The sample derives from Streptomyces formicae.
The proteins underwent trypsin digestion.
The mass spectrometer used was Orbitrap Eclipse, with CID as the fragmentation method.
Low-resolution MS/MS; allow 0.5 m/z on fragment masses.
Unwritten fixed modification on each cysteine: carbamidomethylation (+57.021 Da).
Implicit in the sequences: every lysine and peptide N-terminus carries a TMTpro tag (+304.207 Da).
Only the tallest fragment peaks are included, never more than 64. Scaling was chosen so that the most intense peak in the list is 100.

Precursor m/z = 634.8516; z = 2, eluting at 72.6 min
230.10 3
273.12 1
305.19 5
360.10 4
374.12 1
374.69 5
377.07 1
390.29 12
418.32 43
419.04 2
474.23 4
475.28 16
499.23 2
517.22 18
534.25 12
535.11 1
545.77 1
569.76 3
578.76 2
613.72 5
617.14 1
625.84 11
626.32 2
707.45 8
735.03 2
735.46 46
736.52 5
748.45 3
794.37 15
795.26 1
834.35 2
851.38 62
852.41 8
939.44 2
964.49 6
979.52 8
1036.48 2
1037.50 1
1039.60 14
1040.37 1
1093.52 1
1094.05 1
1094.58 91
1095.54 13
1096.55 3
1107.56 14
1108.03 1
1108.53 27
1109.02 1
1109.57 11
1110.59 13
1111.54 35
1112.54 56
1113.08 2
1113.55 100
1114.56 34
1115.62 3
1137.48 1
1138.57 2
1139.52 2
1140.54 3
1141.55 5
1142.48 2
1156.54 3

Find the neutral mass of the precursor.
It comes to 1267.689 Da, via (m/z − 1.00728) × 2.

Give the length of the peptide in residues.
A total of 8 residues.

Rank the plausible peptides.
LGPYPFDR, 0.99

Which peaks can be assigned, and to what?
b7 = 1094.58 | y7 = 851.38 | b4 = 735.46 | b1 = 418.32 | y4-NH3 = 517.22 | b2 = 475.28 | y6 = 794.37 | b7 M+1 = 1095.54 | a1 = 390.29 | y4 = 534.25 | precursor-H2O^2+ = 625.84 | a4 = 707.45 | b6 = 979.52 | y7 M+1 = 852.41 | b4 M+1 = 736.52 | y6 M+1 = 795.26 | y4 M+1 = 535.11

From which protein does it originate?
Aminopeptidase N (KY5_1178, A0A291Q3X4), residues 288 to 295.

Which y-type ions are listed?
y4, y6 and y7.